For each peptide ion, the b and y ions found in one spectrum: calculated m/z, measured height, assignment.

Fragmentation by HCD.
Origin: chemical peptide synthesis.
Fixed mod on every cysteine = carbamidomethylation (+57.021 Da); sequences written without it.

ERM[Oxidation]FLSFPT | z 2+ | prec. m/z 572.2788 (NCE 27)
120.066 1 y(1)
217.118 100 y(2)
347.173 1 b(5) 2+
364.187 7 y(3)
390.689 1 b(6) 2+
451.219 1 y(4)
464.223 1 b(7) 2+
512.750 1 b(8) 2+
580.255 1 b(4)
693.339 9 b(5)
780.371 15 b(6)
927.439 96 b(7)

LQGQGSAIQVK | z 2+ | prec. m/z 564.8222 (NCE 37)
147.113 62 y(1)
242.150 67 b(2)
246.181 19 y(2)
299.171 15 b(3)
374.240 32 y(3)
487.324 24 y(4)
558.361 11 y(5)
702.414 33 y(7)
887.495 100 y(9)

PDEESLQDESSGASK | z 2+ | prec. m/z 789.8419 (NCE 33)
147.113 13 y(1)
213.087 100 b(2)
234.145 36 y(2)
305.182 14 y(3)
342.130 95 b(3)
362.203 32 y(4)
449.235 35 y(5)
471.172 68 b(4)
536.267 51 y(6)
558.204 27 b(5)
665.310 42 y(7)
671.288 10 b(6)
780.337 75 y(8)
799.347 12 b(7)
908.396 71 y(9)
914.374 11 b(8)
1021.480 52 y(10)
1108.512 72 y(11)
1237.554 25 y(12)
1366.597 28 y(13)
1481.624 35 y(14)

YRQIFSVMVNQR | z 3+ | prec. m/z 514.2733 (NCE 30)
175.119 9 y(1)
224.619 1 b(3) 2+
258.648 1 y(4) 2+
303.178 5 y(2)
320.172 1 b(2)
324.168 5 y(5) 2+
373.703 1 y(6) 2+
398.211 5 b(6) 2+
417.219 43 y(7) 2+
417.220 43 y(3)
448.230 10 b(3)
516.289 77 y(4)
561.314 23 b(4)
647.329 100 y(5)
708.383 13 b(5)
746.398 15 y(6)
795.415 34 b(6)
833.430 24 y(7)
894.483 30 b(7)
1025.524 11 b(8)

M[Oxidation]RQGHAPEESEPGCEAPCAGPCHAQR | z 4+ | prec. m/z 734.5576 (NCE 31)
175.119 8 y(1)
256.140 7 y(4) 2+
313.645 24 b(5) 2+
349.164 12 b(6) 2+
374.215 9 y(3)
384.682 11 y(6) 2+
413.193 12 y(7) 2+
448.711 6 y(8) 2+
462.211 7 b(8) 2+
511.274 7 y(4)
526.733 21 b(9) 2+
556.566 34 y(15) 3+
570.249 8 b(10) 2+
571.232 5 b(15) 3+
577.253 100 y(10) 2+
612.772 17 y(11) 2+
626.283 25 b(5)
634.770 73 b(11) 2+
683.296 5 b(12) 2+
697.320 53 b(6)
711.807 20 b(13) 2+
746.970 23 y(20) 3+
768.357 21 y(6)
785.819 8 y(14) 2+
791.822 17 b(14) 2+
825.378 33 y(7)
834.345 82 y(15) 2+
835.343 40 y(23) 3+
856.344 30 b(15) 2+
891.862 46 b(16) 2+
896.416 17 y(8)
898.867 5 y(16) 2+
1056.446 10 y(9)
1119.952 13 y(20) 2+
1153.499 56 y(10)
1155.470 12 y(21) 2+
1224.536 7 y(11)
1268.532 16 b(11)

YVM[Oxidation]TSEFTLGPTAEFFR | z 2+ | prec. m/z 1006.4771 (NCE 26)
175.119 4 y(1)
263.139 6 b(2)
322.187 3 y(2)
410.174 17 b(3)
469.256 6 y(3)
511.222 7 b(4)
598.298 8 y(4)
669.336 3 y(5)
727.297 6 b(6)
867.436 35 y(7)
874.365 4 b(7)
875.411 8 y(15) 2+
924.457 100 y(8)
975.413 6 b(8)
1037.542 30 y(9)
1088.497 4 b(9)
1138.589 33 y(10)
1145.518 3 b(10)
1285.658 24 y(11)
1414.700 12 y(12)
1501.732 6 y(13)
1602.780 8 y(14)

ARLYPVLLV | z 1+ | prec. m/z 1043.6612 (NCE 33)
228.146 61 b(2)
504.293 85 b(4)
540.376 100 y(5)
926.582 94 b(8)

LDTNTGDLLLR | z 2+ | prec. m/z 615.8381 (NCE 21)
175.119 36 y(1)
229.118 81 b(2)
288.203 37 y(2)
330.166 22 b(3)
401.287 16 y(3)
501.783 100 y(9) 2+
545.257 36 b(5)
559.296 44 y(10) 2+
629.398 20 y(5)
686.420 98 y(6)
787.467 56 y(7)
901.510 45 y(8)
1002.558 62 y(9)

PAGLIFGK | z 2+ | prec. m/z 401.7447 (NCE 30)
147.113 20 y(1)
169.097 38 b(2)
204.134 48 y(2)
226.119 24 b(3)
339.203 37 b(4)
351.203 94 y(3)
452.287 16 b(5)
464.287 25 y(4)
577.371 6 y(5)
599.355 2 b(6)
634.392 75 y(6)
656.377 1 b(7)
705.429 100 y(7)

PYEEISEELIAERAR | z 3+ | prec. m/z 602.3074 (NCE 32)
175.119 8 y(1)
261.123 5 b(2)
390.166 2 b(3)
402.257 1 y(3)
414.756 2 y(7) 2+
479.277 1 y(8) 2+
519.209 1 b(4)
587.315 8 y(10) 2+
602.337 100 y(5)
643.857 9 y(11) 2+
708.378 11 y(12) 2+
772.899 30 y(13) 2+
854.431 23 y(14) 2+

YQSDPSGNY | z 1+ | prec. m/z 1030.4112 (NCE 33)
182.081 2 y(1)
292.129 25 b(2)
296.124 5 y(2)
353.146 5 y(3)
379.161 4 b(3)
440.178 5 y(4)
494.188 11 b(4)
537.230 100 y(5)
591.241 2 b(5)
652.257 7 y(6)
678.273 3 b(6)
735.294 4 b(7)
739.289 2 y(7)
849.337 6 b(8)
867.348 1 y(8)

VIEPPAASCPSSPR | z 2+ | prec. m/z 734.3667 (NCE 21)
175.119 1 y(1)
213.160 6 b(2)
272.172 1 y(2)
342.202 5 b(3)
359.204 1 y(3)
439.255 1 b(4)
515.243 2 y(10) 2+
536.308 1 b(5)
543.289 3 y(5)
563.769 100 y(11) 2+
607.345 1 b(6)
628.290 12 y(12) 2+
678.382 2 b(7)
684.832 1 y(13) 2+
703.319 1 y(6)
765.414 1 b(8)
790.351 4 y(7)
861.388 2 y(8)
925.445 1 b(9)
932.425 1 y(9)
1029.478 3 y(10)
1109.530 1 b(11)
1126.531 9 y(11)
1196.562 1 b(12)
1255.574 2 y(12)